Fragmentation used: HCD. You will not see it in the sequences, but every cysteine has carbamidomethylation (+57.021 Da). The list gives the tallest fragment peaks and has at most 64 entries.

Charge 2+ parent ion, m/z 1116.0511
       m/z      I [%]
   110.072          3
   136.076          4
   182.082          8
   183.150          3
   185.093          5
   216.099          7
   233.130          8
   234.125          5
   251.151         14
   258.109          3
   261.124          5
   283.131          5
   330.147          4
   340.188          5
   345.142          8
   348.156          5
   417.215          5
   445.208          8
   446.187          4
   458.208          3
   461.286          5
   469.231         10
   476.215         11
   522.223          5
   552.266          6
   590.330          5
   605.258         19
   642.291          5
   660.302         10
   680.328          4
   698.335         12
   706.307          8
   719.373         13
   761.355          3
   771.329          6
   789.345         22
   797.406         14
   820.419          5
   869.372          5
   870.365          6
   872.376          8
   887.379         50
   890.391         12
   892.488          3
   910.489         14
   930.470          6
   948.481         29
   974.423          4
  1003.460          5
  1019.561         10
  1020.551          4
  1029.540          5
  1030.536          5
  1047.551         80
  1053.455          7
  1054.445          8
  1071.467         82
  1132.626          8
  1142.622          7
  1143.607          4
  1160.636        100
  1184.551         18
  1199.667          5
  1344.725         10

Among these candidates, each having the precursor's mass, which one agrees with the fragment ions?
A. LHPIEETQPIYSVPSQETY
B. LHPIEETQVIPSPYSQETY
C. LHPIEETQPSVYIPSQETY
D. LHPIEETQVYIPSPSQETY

Best fit: B

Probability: 99%
What each peak is: y1 182.08 | y2 283.13 | y7 887.38 | y8 974.42 | y9 1071.47 | y10 1184.55 | b2 251.15 | b4 461.29 | b5 590.33 | b6 719.37 | b7 820.42 | b8 948.48 | b9 1047.55 | b10 1160.64 | b12 1344.73 | y4-H2O 522.22 | y7-H2O 869.37 | y7-NH3 870.37 | y9-H2O 1053.46 | y9-NH3 1054.45 | b8-H2O 930.47 | b9-H2O 1029.54 | b9-NH3 1030.54 | b10-H2O 1142.62 | b10-NH3 1143.61 | a9 1019.56 | int PS 185.09 | int SQ 216.10 | int PY-CO 233.13 | int QE 258.11 | int PY 261.12 | int SPY-H2O 330.15 | int PIE 340.19 | int SQE 345.14 | int SPY 348.16 | int PSPY 445.21 | int SQET 446.19 | int PIEE 469.23 | int PYSQ 476.22 | int PYSQE 605.26 | int PSPYSQ 660.30 | int PIEETQ 698.34 | int PYSQET 706.31 | imm. H 110.07 | imm. Y 136.08